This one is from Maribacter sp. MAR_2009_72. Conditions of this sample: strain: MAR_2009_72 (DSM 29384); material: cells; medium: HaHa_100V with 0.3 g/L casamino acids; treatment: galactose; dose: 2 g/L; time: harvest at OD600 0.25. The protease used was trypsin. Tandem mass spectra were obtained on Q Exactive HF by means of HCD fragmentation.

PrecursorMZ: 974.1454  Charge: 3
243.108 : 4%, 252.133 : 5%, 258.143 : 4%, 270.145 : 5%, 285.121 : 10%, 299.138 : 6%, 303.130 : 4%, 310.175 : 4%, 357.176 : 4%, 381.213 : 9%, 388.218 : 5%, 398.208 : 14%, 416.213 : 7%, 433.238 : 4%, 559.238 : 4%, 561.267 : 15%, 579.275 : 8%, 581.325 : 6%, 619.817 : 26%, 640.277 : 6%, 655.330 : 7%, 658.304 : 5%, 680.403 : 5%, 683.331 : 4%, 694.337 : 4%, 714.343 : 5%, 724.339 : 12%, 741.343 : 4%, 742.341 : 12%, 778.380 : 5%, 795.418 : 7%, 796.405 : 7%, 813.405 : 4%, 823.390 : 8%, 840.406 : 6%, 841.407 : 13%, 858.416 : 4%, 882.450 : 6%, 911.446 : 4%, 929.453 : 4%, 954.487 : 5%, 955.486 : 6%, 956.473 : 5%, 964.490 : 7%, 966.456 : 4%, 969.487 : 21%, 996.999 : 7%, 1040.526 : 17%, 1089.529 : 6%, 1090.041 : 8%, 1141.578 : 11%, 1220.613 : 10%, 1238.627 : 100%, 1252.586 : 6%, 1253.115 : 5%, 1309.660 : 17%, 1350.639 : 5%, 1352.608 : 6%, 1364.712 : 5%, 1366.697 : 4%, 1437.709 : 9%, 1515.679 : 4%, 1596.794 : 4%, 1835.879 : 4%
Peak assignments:
- 1238.627: y12
- 619.817: y12^2
- 969.487: y9
- 1040.526: y10
- 1309.660: y13
- 561.267: b6-H2O
- 398.208: y7^2
- 841.407: b8
- 724.339: b7-H2O
- 742.341: b7
- 1141.578: y11
- 285.121: b4-H2O
- 1220.613: y12-H2O
- 381.213: y3
- 1437.709: y15
- 1090.041: y22^2
- 579.275: b6
- 823.390: b8-H2O
- 416.213: b5
- 655.330: y13^2
- 795.418: y7
- 581.325: y5
- 882.450: y8
- 1253.115: y24^2
- 270.145: internal APT
- 252.133: internal APT-H2O
- 680.403: y6
- 714.343: a7
- 388.218: a5
- 954.487: b9
- 310.175: y2
- 357.176: internal IEN
- 258.143: internal SGL
- 303.130: b4
- 559.238: internal PTASSD
- 243.108: internal NQ
Rank 1: SASGLYYVIENQGTGAAPTASSDVTVAYK, very high, 99%
Modifications: none | Calculated mass: 2919.4138 Da | Share of listed intensity explained: 75% | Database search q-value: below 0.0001 | Precursor neutral mass: 2919.414 Da